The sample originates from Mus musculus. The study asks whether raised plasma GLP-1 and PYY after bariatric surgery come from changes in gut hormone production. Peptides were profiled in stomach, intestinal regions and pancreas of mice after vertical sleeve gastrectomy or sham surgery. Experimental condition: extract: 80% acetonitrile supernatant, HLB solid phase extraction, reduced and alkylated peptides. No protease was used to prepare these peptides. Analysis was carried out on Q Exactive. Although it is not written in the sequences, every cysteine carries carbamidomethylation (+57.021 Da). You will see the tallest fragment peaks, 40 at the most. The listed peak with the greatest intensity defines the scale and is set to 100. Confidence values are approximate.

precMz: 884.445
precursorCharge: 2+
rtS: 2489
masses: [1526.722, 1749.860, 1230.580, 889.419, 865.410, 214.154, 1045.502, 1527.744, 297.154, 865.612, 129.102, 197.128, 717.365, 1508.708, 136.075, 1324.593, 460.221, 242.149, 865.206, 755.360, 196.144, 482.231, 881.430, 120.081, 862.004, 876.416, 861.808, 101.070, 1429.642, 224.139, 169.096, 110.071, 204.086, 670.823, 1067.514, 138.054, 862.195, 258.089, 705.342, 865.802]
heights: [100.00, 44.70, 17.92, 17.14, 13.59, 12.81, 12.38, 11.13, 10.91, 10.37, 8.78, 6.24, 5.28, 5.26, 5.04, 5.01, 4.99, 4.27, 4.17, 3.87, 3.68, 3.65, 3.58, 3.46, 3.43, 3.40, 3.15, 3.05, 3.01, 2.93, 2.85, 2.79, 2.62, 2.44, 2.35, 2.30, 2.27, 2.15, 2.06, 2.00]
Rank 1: QLPAQGQGVGDRTPCLA, probability 0.90
Elemental formula: C73H122N24O25S
Bond coverage: 6 of 16
Stretches of unproven order: Q1-L2, P3-Q5, G6-Q7, G8-V9, G10-D11, R12-T13, P14-A17
Peaks accounted for: 1526.72 [y15], 1230.58 [y12], 889.42 [y8], 214.15 [a2], 1045.50 [y10], 297.15 [internal PAQ], 717.37 [y6], 1508.71 [y15-18], 460.22 [y4], 242.15 [b2], 755.36 [y15-17^2+], 482.23 [internal PAQGQ], 101.07 [a1], 224.14 [b2-18], 169.10 [internal PA], 670.82 [y13-18^2+], 258.09 [internal PC]